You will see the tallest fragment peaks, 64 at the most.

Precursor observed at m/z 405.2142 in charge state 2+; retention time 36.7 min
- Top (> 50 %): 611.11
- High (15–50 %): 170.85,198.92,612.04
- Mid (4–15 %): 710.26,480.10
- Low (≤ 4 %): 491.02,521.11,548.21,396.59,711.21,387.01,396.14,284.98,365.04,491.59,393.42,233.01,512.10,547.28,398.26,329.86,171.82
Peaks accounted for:
365.04  y3
480.10  y4
611.11  y5
710.26  y6
198.92  b2
170.85  a2
612.04  y5+i
711.21  y6+i
Proposed peptides:
#1 VVMDFAK (prob. 0.98)
Calculated mass: 808.4153 Da
Share of listed intensity explained: 88%
Bonds covered: 4 of 6
Observed mass: 808.414 Da

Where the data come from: Sample source (organism): Rhizobium cf. leguminosarum. Sample conditions: material: whole cell lysate; treatment: sulfoquinovose. Digestion enzyme: trypsin. Fragment spectra were generated by CID and measured on LTQ Orbitrap Elite. Fragment masses are of low resolution, good to about 0.5 m/z.